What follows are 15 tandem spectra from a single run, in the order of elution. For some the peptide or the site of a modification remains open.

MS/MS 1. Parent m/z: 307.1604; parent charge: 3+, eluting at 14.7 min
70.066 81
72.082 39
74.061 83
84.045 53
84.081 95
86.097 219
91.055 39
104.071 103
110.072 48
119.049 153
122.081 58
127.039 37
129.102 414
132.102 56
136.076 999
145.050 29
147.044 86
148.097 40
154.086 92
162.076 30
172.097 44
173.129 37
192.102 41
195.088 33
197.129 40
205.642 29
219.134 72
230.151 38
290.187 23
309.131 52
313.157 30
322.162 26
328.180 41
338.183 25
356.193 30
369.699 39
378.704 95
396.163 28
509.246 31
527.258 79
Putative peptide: YTKNGHSL
Confidence in the match: 0.98
Lower-ranked matches: none
PTMs: none | Calculated mass: 918.4559 Da | Precursor mass error: +3.7 ppm | Share of listed intensity explained: 57%
Fragment matches: y1 (132.102), y2 (219.134), y3 (356.193), y5 (527.258), y6²⁺ (328.180), y7²⁺ (378.704), y3-H2O (338.183), y5-H2O (509.246), y7-H2O²⁺ (369.699), int GH (195.088), int TK (230.151), int NGH (309.131), int NGHS (396.163), Imm-T (74.061), Imm-K-NH3 (84.081), Imm-L/I (86.097), Imm-H (110.072), Imm-Y (136.076)

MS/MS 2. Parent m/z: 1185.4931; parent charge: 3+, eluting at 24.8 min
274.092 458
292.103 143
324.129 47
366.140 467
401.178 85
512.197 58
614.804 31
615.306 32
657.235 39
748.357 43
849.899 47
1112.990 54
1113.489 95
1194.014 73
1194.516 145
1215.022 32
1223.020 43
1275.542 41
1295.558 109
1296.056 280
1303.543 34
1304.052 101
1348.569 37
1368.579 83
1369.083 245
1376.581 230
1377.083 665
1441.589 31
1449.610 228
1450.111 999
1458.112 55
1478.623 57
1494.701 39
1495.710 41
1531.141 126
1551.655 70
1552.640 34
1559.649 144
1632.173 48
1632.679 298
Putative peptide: no peptide assigned

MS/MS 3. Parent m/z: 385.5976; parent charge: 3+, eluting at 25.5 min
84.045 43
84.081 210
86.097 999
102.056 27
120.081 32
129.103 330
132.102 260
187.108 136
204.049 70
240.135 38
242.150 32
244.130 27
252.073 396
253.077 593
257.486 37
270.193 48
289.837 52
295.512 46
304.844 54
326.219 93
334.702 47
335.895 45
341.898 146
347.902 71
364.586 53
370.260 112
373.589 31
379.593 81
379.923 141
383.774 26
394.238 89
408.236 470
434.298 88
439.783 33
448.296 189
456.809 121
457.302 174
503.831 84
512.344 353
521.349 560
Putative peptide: RILRKVEKI
Confidence in the match: 0.75
Lower-ranked matches: other (0.25)
Fragment matches: y1 (132.102), b2 (270.193), b6²⁺ (383.774), b7²⁺ (448.296), b8²⁺ (512.344), b7-NH3²⁺ (439.783), b8-NH3²⁺ (503.831), p-H2O³⁺ (379.593), p-NH3³⁺ (379.923), Imm-E-H2O (84.045), Imm-K-NH3 (84.081), Imm-L/I (86.097), Imm-E (102.056)

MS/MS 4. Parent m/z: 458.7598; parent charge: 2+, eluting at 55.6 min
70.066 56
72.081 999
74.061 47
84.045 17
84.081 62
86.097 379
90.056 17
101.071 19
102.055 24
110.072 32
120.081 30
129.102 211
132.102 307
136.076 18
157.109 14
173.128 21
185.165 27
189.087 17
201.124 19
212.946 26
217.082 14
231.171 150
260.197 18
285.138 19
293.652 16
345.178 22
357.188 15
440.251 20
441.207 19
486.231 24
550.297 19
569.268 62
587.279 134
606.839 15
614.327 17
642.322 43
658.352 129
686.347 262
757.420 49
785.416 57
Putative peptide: REAETVVL
Confidence in the match: 0.90
Lower-ranked matches: none
PTMs: none | Calculated mass: 915.5025 Da | Precursor mass error: +2.7 ppm | Share of listed intensity explained: 79% | Source protein: SUN domain-containing ossification factor (SUCO, Q9UBS9) | Taxon: Homo sapiens
Fragment matches: y1 (132.102), y2 (231.171), b3 (357.188), b4 (486.231), b5 (587.279), b6 (686.347), b7 (785.416), b5-H2O (569.268), b5-H2O²⁺ (285.138), a6 (658.352), a7 (757.420), int TV-CO (173.128), int TV (201.124), Imm-V (72.081), Imm-T (74.061), Imm-E-H2O (84.045), Imm-L/I (86.097), Imm-E (102.055)

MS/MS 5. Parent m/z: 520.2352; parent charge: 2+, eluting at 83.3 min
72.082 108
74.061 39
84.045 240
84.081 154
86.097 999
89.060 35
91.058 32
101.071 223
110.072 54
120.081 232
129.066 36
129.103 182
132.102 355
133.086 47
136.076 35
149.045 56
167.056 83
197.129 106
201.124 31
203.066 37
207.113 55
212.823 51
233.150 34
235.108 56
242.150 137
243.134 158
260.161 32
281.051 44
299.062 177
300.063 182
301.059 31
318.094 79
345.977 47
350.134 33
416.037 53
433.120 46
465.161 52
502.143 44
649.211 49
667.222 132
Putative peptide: FSDDSDLQL
Confidence in the match: 0.95
Lower-ranked matches: none
PTMs: none | Calculated mass: 1038.4506 Da | Precursor mass error: +5.1 ppm | Share of listed intensity explained: 64% | Source protein: Importin subunit alpha-7 (KPNA6, O60684) | Taxon: Homo sapiens
Fragment matches: y1 (132.102), y2 (260.161), b2 (235.108), b3 (350.134), b4 (465.161), b6 (667.222), y2-H2O (242.150), y2-NH3 (243.134), b6-H2O (649.211), a2 (207.113), int SD (203.066), int SDD (318.094), int DDSD (433.120), Imm-Q-NH3 (84.045), Imm-L/I (86.097), Imm-Q (101.071), Imm-F (120.081)

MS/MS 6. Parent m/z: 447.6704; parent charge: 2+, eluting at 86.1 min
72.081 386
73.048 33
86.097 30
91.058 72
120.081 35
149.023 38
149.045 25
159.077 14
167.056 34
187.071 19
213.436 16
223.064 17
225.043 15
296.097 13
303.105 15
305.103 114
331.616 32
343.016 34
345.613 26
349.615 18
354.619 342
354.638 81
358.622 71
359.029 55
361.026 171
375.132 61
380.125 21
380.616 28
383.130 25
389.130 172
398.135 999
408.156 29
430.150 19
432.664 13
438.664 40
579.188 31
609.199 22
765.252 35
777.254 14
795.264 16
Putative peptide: no reliable match

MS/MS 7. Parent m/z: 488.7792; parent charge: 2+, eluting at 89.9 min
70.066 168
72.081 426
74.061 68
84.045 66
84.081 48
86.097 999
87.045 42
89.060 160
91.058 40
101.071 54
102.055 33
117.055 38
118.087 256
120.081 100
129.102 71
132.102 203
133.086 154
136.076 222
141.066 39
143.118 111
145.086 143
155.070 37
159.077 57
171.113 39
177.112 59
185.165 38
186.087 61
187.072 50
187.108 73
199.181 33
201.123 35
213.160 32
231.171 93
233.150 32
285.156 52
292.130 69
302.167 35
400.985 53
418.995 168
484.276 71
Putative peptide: unknown

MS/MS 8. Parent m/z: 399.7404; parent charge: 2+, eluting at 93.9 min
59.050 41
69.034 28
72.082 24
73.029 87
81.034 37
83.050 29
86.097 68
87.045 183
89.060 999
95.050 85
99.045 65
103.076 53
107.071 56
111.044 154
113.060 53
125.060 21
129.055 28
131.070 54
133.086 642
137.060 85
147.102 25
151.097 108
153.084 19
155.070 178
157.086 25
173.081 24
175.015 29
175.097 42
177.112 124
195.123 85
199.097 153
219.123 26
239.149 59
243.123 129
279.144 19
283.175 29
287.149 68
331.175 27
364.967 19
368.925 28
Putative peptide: unassigned

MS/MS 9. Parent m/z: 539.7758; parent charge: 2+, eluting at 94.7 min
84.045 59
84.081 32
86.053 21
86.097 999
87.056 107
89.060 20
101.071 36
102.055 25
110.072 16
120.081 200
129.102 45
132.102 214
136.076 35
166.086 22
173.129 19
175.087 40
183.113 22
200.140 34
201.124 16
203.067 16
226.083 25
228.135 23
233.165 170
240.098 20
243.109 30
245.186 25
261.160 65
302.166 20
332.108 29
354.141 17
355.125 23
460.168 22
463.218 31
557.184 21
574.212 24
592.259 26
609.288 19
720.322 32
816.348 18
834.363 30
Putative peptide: FLSDEQNIL
Confidence in the match: 0.95
Lower-ranked matches: none
PTMs: none | Calculated mass: 1077.5342 Da | Precursor mass error: +2.6 ppm | Share of listed intensity explained: 85% | Source protein: Homeobox protein cut-like 1 (CUX1, P39880) | Taxon: Homo sapiens
Fragment matches: y1 (132.102), y2 (245.186), b2 (261.160), b4 (463.218), b5 (592.259), b6 (720.322), b7 (834.363), b7-H2O (816.348), a2 (233.165), int LS-CO (173.129), int LS-H2O (183.113), int NI-CO (200.140), int LS (201.124), int SD (203.067), int NI (228.135), int QN (243.109), int SDE (332.108), int SDEQ (460.168), Imm-E-H2O (84.045), Imm-L/I (86.097), Imm-N (87.056), Imm-Q (101.071), Imm-E (102.055), Imm-F (120.081)

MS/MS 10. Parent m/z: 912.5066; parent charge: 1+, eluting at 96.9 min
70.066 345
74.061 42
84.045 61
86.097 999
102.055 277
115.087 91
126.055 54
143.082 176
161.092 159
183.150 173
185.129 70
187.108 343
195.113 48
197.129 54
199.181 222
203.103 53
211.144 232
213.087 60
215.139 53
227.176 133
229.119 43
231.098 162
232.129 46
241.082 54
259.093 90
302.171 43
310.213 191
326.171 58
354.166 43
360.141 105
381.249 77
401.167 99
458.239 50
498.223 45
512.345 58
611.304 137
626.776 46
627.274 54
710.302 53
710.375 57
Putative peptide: VEGDPIVAL
Confidence in the match: 0.90
Lower-ranked matches: none
PTMs: none | Calculated mass: 911.4964 Da | Precursor mass error: +3.2 ppm | Share of listed intensity explained: 49%
Fragment matches: y5 (512.345), b2 (229.119), b4 (401.167), b5 (498.223), b6 (611.304), b7 (710.375), y2-H2O (185.129), int PIV (310.213), int DPI (326.171), int PIVA (381.249), Imm-P (70.066), Imm-E-H2O (84.045), Imm-L/I (86.097), Imm-E (102.055)

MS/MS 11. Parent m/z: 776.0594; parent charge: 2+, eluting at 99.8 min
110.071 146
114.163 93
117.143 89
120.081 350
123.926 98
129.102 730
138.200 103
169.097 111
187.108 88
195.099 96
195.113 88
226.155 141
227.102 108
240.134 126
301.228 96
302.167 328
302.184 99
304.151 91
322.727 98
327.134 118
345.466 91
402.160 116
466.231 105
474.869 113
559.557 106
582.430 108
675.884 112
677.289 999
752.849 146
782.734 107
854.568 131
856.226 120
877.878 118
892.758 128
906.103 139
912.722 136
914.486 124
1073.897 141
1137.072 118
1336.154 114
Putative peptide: unknown

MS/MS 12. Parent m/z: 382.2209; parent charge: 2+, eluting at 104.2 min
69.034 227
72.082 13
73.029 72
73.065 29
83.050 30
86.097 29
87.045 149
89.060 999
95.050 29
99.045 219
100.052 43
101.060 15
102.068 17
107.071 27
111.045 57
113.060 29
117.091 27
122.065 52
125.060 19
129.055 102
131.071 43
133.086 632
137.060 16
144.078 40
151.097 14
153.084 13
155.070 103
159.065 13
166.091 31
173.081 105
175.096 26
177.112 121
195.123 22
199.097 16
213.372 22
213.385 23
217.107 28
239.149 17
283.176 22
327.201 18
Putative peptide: no confident match

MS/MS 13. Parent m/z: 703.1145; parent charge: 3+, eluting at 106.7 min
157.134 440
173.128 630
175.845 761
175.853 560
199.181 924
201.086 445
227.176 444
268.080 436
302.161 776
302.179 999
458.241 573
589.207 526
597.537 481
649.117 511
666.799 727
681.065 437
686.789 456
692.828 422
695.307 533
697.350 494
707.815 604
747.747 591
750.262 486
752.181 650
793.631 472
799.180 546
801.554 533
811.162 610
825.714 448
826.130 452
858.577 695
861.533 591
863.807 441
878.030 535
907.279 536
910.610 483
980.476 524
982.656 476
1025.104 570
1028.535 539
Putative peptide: unknown

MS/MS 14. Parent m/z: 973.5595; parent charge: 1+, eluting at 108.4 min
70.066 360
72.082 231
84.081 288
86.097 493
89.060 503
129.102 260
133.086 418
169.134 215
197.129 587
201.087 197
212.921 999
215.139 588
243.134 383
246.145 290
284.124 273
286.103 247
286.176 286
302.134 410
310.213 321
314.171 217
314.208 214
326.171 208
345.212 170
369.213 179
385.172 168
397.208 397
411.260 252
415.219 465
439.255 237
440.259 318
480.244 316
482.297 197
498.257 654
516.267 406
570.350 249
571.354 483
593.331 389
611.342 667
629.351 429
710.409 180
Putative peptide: TLAETLVNL
Confidence in the match: 0.98
Lower-ranked matches: none
PTMs: none | Calculated mass: 972.5492 Da | Precursor mass error: +3.1 ppm | Share of listed intensity explained: 45% | Source protein: Serine/threonine-protein phosphatase 6 regulatory ankyrin repeat subunit C (ANKRD52, Q8NB46) | Taxon: Homo sapiens
Fragment matches: y2 (246.145), y3 (345.212), b2 (215.139), b3 (286.176), b4 (415.219), b5 (516.267), b6 (629.351), b4-H2O (397.208), b5-H2O (498.257), b6-H2O (611.342), b7-H2O (710.409), int AET-H2O (284.124), int AET (302.134), int LAE (314.171), int TLV (314.208), Imm-V (72.082), Imm-L/I (86.097)

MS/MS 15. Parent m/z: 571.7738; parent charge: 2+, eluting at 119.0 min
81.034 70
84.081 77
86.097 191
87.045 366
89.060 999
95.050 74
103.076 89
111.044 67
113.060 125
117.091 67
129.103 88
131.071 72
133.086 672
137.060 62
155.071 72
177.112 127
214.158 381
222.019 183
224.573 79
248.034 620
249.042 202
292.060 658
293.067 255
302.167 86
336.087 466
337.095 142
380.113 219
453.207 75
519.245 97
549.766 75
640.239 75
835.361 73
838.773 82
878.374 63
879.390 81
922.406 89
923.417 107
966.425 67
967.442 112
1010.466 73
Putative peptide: no peptide assigned

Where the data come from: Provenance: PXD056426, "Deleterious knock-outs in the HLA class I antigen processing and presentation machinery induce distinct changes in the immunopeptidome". Taxon: Homo sapiens. Conditions of this sample: strain: HAP1; material: cultured cells; extract: HLA class I immunopeptides (W6/32 immunoprecipitation). Was there a digestion step? No, the peptides were measured without protease treatment. Data were collected with HCD fragmentation on Q Exactive HF.